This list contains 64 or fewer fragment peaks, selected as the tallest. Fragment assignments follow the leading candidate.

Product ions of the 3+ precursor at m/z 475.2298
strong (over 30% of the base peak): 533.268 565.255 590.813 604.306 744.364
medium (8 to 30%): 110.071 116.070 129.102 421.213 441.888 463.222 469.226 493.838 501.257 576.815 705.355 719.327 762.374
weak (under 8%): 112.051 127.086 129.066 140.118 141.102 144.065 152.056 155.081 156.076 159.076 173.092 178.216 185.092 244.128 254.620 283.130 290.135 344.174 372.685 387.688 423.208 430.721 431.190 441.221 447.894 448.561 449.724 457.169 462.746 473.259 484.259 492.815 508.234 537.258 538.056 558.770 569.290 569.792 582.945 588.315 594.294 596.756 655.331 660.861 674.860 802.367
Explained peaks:
290.135 → y3
533.268 → y5
604.306 → y6
705.355 → y7
762.374 → y8
508.234 → b4
254.620 → b4^2
565.255 → b5
283.130 → b5^2
719.327 → b7
344.174 → y7-H2O^2
744.364 → y8-H2O
372.685 → y8-H2O^2
421.213 → y9-H2O^2
449.724 → y10-H2O^2
501.257 → b5-CH4SO
655.331 → b7-CH4SO
802.367 → b8-H2O
558.770 → b11-H2O^2
537.258 → a5
469.226 → precursor-H2O^3
127.086 → internal-GP-CO
155.081 → internal-GP
159.076 → internal-GT
173.092 → internal-TA
185.092 → internal-PS
Candidate: RM(ox)FGGPGTASRPSS
Match confidence: 0.99
Formula: C58H94N20O20S
Calculated mass: 1422.6674 Da
Matched intensity: 51%
Backbone bonds with an ion: 7 of 13
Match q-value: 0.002
Protein's organism: Homo sapiens
Neutral mass: 1422.668 Da
Residues whose order the peaks leave open: R1-G4, S10-R11, P12-S14

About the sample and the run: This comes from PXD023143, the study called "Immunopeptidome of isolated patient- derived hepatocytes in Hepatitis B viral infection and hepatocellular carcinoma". The sample was taken from Homo sapiens. Sample conditions: extract: HLA-I bound peptides (immunoprecipitation). Measurement was carried out with no protease digestion. The fragmentation method was HCD, and the measurements were made on Orbitrap Fusion Lumos.